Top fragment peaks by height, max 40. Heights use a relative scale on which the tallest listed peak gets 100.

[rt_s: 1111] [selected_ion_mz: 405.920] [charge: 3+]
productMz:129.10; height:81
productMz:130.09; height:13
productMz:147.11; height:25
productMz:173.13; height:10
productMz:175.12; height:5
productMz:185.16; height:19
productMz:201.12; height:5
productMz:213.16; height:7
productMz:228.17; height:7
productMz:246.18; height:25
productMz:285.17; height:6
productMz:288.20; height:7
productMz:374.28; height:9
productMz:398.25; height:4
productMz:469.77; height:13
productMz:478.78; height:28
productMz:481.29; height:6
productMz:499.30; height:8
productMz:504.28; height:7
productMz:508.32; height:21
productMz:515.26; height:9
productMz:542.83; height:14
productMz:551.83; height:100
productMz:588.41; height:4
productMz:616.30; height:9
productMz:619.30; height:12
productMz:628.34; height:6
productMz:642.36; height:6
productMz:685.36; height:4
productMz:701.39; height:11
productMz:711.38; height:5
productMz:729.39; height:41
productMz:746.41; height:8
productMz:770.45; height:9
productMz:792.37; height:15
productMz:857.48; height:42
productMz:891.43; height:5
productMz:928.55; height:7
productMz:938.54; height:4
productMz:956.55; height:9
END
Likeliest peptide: LSVRGDTIKVK (almost certain)
Mods: none
Intensity explained: 60%
Cleavages seen: 7 of 10
Organism: Homo sapiens
Precursor neutral mass: 1214.738 Da
Order not shown by the fragments: V3-D6
Labelled peaks: y10++ = 551.83 | y1-H2O+ = 129.10 | b7+ = 729.39 | y2+ = 246.18 | y1+ = 147.11 | y9++ = 508.32 | y10-H2O++ = 542.83 | y1-NH3+ = 130.09 | a7+ = 701.39 | a2+ = 173.13 | y3+ = 374.28 | y2-H2O+ = 228.17 | b6+ = 628.34 | b7-H2O+ = 711.38 | b2+ = 201.12 | y5+ = 588.41
Likely also present: RQITVDSEIR [z=3] - y1+ = 175.12 | b2+ = 285.17 | y2+ = 288.20 | b3+ = 398.25 | b4+ = 499.30 | y4+ = 504.28 | y5+ = 619.30

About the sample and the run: Organism of origin: Homo sapiens. Recorded for this sample: material: right atrium biopsy; clinical group: mitral valve regurgitation; fraction: 6. Protease for the digest: trypsin. Acquisition: HCD on Q Exactive.